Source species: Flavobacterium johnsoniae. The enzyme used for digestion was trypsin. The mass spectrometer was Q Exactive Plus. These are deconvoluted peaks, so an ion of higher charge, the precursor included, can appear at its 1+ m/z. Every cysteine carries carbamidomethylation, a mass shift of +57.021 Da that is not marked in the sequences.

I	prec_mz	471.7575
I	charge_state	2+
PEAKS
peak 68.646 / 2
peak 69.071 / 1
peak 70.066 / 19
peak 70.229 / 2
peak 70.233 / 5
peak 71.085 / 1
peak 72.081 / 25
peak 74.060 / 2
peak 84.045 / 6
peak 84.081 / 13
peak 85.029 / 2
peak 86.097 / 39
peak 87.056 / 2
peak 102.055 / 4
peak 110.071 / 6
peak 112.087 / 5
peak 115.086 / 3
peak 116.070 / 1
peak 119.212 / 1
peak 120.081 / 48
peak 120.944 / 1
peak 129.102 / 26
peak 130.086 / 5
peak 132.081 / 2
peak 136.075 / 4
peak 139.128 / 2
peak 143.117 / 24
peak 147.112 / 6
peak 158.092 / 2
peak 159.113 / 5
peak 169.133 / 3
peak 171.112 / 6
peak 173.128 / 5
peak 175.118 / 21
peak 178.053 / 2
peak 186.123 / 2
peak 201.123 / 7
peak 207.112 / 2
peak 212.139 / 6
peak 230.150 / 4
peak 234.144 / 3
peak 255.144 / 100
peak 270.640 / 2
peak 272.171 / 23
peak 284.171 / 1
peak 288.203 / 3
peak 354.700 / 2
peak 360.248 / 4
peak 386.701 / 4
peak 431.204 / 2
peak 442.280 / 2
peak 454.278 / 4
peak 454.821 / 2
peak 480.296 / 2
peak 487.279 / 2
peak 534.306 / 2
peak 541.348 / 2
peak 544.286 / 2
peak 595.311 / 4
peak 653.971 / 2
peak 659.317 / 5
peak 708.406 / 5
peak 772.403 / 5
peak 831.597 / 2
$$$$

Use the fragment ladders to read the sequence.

The precursor has m/z 471.7575 and charge 2+, which gives a neutral mass of 941.500 Da.

y fragments, read from the C-terminus, starting with one water and one proton (19.018):
y1 147.112: +128.094 = K
y2 284.171: +137.059 = H
y3 431.204: +147.033 = M(+15.99)
y4 544.286: +113.082 = L/I
y5 659.317: +115.031 = D
y6 772.403: +113.086 = L/I
Whole peptide (MH+) minus the last y ion: 170.10 = possibly A + V, or G + L/I (order not shown)

Putting the steps together: [170.10]LDLM[Oxidation]HK. This is not a full sequence. Any L could be I.

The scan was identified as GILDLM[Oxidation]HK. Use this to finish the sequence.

170.10 Da is GI, whose residues add up to 170.106.
The peptide's calculated mass is 941.500 Da.

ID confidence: 0.99
What each peak is: {"147.112": "y1", "284.171": "y2", "431.204": "y3", "544.286": "y4", "659.317": "y5", "772.403": "y6", "386.701": "y6++", "171.112": "b2", "129.102": "y1-H2O", "130.086": "y1-NH3", "708.406": "y6-CH4SO", "143.117": "a2", "84.081": "K-NH3 immonium", "86.097": "L/I immonium", "110.071": "H immonium"}